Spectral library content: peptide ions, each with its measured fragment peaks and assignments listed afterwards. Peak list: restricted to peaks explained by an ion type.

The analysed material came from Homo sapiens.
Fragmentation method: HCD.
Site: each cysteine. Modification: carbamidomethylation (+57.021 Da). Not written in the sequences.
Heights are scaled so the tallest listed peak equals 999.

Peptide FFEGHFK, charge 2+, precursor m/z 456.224
m/z:110.072, int:80, ion:imm. H
m/z:120.081, int:999, ion:imm. F
m/z:129.102, int:36, ion:y1-H2O
m/z:130.086, int:25, ion:y1-NH3
m/z:147.113, int:31, ion:y1
m/z:167.093, int:22, ion:int(GH-CO)
m/z:195.088, int:44, ion:int(GH)
m/z:249.123, int:21, ion:int(FE-CO)
m/z:257.139, int:18, ion:int(HF-CO)
m/z:267.149, int:362, ion:a2
m/z:276.170, int:13, ion:y2-H2O
m/z:277.118, int:16, ion:int(FE)
m/z:285.135, int:50, ion:int(HF)
m/z:294.181, int:86, ion:y2
m/z:295.144, int:48, ion:b2
m/z:300.152, int:11, ion:y5-H2O^2
m/z:306.119, int:65, ion:int(EGH-H2O)
m/z:324.130, int:165, ion:int(EGH)
m/z:342.156, int:38, ion:int(GHF)
m/z:382.690, int:29, ion:y6^2
m/z:431.240, int:54, ion:y3
m/z:471.198, int:129, ion:int(FEGH)
m/z:488.261, int:151, ion:y4
m/z:599.293, int:112, ion:y5-H2O
m/z:617.304, int:372, ion:y5
m/z:746.361, int:24, ion:y6-H2O
m/z:764.372, int:281, ion:y6
Match probability: 99%